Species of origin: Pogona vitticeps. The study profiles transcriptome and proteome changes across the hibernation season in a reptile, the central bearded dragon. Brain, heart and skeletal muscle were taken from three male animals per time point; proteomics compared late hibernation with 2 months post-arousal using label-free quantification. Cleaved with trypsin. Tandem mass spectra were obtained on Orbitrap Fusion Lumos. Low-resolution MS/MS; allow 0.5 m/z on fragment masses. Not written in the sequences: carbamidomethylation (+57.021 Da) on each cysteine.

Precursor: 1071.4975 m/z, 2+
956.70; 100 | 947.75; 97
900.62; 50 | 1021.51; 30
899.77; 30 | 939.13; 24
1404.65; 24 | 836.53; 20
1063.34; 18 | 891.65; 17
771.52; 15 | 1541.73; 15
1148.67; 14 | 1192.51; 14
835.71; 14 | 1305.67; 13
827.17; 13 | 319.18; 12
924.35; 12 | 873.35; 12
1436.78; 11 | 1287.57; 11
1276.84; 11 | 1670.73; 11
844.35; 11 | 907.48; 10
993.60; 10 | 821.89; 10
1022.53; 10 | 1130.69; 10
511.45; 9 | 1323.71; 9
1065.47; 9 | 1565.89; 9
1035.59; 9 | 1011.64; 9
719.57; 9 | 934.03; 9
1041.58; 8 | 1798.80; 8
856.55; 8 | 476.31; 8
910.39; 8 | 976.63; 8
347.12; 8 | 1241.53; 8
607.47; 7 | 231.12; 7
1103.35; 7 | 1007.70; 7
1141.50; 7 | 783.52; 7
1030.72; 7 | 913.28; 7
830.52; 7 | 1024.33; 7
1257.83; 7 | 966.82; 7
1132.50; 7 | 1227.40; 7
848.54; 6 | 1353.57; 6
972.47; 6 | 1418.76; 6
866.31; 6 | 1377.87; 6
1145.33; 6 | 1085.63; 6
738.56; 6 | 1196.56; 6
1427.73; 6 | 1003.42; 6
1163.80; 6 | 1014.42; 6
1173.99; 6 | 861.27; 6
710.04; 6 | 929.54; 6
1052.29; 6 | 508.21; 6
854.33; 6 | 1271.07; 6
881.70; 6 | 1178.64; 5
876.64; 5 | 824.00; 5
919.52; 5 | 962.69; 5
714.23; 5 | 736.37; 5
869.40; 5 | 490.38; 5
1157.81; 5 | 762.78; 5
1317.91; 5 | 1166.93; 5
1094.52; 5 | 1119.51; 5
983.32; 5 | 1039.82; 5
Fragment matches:
231.12,y2 +PD
738.56,y6
347.12,b2 +CW
1192.51,b9
1305.67,b10 +L
1404.65,b11 +V
1541.73,b12 +H
771.52,b12++
1670.73,b13 +E
1798.80,b14 +K
956.70,b15++ +I
1287.57,b10-H2O
947.75,b15-H2O++
319.18,a2
736.37,a6
873.35,a7
1063.34,precursor-NH3++
ID: CWECGAHYKLVHEKIPD
Reliability: 99%
Formula: C95H140N26O27S2; Calculated mass: 2140.9823 Da; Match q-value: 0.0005; Organism: Pogona vitticeps; Observed mass: 2140.980 Da; Residues whose order the peaks leave open: C1-W2, E3-K9, P16-D17